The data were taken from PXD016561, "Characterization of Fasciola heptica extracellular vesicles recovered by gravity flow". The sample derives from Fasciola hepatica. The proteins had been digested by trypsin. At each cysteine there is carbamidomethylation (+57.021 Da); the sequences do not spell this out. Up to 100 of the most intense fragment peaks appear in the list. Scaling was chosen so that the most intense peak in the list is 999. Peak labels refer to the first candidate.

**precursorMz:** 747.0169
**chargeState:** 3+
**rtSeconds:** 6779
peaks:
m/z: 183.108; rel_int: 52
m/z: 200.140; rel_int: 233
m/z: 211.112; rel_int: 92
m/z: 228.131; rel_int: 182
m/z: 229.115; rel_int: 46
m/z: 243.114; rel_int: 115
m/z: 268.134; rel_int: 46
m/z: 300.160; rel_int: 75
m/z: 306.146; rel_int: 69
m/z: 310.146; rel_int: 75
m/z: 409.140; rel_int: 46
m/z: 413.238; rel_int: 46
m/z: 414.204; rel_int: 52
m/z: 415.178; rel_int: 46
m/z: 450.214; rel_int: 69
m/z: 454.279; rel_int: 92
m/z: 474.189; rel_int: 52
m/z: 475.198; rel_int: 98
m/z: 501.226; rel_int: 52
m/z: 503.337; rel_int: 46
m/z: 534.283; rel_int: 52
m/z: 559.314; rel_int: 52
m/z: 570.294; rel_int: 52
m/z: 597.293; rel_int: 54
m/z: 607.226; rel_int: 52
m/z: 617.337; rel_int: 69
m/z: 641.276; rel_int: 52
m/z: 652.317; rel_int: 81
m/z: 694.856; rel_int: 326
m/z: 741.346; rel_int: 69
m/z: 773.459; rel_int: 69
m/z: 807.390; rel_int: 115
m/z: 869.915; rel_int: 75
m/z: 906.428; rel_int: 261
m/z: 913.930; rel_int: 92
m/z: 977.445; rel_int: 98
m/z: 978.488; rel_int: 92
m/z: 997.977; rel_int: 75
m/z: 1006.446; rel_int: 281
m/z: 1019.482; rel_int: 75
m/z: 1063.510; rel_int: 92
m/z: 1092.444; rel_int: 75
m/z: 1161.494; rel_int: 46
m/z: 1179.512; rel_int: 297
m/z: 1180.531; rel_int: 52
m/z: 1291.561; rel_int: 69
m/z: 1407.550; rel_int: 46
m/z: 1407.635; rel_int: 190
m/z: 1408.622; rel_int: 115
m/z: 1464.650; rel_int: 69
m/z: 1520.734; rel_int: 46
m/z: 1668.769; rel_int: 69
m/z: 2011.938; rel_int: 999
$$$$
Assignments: y4 (454.279); y5 (617.337); y7 (906.428); y8 (977.445); y10 (1179.512); y12 (1407.635); y13 (1520.734); y15^2 (869.915); y18 (2011.938); y18^2 (1006.446); b2 (228.131); b4 (414.204); b5 (501.226); y10-H2O (1161.494); b3-NH3 (268.134); a2 (200.140); prec-NH3^3 (741.346); internal SAF (306.146)
Best candidate: NIGESAFLDLSDACEYHLGK (prob. 0.99)
Modifications: only the fixed ones | Calculated monoisotopic mass: 2238.0263 Da | Explained intensity: 54% | Cleavages seen: 10 of 19 | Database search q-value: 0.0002 | From protein: Sodium-coupled neutral amino acid transporter 9 (D915_001928, A0A4E0RKW8) | Protein positions: 252-271 | Organism: Fasciola hepatica | Residues the ladder does not order: N1-I2, G3-E4, A6-F7, D9-L10, S11-D12, C14-E15, H17-K20